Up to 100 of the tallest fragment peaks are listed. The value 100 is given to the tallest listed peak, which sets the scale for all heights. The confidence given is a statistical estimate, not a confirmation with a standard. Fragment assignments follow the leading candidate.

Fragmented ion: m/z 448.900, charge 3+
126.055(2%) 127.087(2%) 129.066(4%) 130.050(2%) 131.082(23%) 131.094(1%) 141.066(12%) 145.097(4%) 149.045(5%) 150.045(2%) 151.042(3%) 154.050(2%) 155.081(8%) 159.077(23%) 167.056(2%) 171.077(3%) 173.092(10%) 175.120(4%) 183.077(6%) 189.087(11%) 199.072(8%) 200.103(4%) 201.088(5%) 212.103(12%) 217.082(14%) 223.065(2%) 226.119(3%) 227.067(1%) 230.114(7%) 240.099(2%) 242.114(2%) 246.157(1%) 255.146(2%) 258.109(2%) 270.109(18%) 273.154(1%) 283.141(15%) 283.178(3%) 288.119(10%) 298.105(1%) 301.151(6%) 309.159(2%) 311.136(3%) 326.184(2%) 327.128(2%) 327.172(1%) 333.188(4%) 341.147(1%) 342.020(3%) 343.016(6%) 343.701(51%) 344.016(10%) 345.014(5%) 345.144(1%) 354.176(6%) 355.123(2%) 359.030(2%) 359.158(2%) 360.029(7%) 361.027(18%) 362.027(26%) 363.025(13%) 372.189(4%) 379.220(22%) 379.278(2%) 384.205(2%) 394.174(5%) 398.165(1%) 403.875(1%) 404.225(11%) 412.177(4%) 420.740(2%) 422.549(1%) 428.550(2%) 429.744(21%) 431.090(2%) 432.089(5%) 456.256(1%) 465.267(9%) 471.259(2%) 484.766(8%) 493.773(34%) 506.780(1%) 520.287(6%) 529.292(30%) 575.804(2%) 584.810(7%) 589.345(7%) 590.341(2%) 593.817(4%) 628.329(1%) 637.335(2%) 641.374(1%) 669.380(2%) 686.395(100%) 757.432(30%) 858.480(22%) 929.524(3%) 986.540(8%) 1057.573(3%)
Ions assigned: {"129.066": "AG internal", "131.082": "a2", "141.066": "b2-H2O", "145.097": "AT-CO internal", "155.081": "AT-H2O internal", "159.077": "b2", "173.092": "AT internal", "175.120": "y1", "183.077": "EA-H2O internal", "189.087": "SE-CO internal", "199.072": "SE-H2O internal", "200.103": "AGA internal", "201.088": "EA internal", "212.103": "GAT-H2O internal", "217.082": "SE internal", "230.114": "GAT internal", "240.099": "EAG-H2O internal", "246.157": "y2", "258.109": "EAG internal", "270.109": "b3-H2O", "283.178": "PK[+57.0215] internal", "288.119": "b3", "301.151": "AGAT internal", "333.188": "y3", "341.147": "b4-H2O", "343.701": "y6(2+)", "359.158": "b4", "379.220": "y7(2+)", "398.165": "b5-H2O", "404.225": "y4", "420.740": "y8-H2O(2+)", "429.744": "y8(2+)", "456.256": "y9-H2O(2+)", "465.267": "y9(2+)", "484.766": "y10-H2O(2+)", "493.773": "y10(2+)", "520.287": "y11-H2O(2+)", "529.292": "y11(2+)", "584.810": "y12-H2O(2+)", "589.345": "y5", "593.817": "y12(2+)", "628.329": "y13-H2O(2+)", "637.335": "y13(2+)", "686.395": "y6", "757.432": "y7", "858.480": "y8", "929.524": "y9", "986.540": "y10", "1057.573": "y11"}
Peptide candidates:
1. ASEAGATAPK[+57.0215]ASAR: 90%
PTMs: carbamidomethylation on K10; Chemical formula: C54H93N19O21; Intensity explained: 75%; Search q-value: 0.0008; Species: Homo sapiens; Measured neutral mass: 1343.678 Da

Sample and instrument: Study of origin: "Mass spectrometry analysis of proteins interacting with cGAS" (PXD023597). The sample comes from Homo sapiens. Experimental condition: strain: HEK293A; material: cell lysate immunoprecipitate; extract: S-protein agarose pull-down, SDS-PAGE gel slices, trypsin digest. For digestion, trypsin was used. Mass spectrometer: LTQ Orbitrap Elite. Fragmentation method: HCD.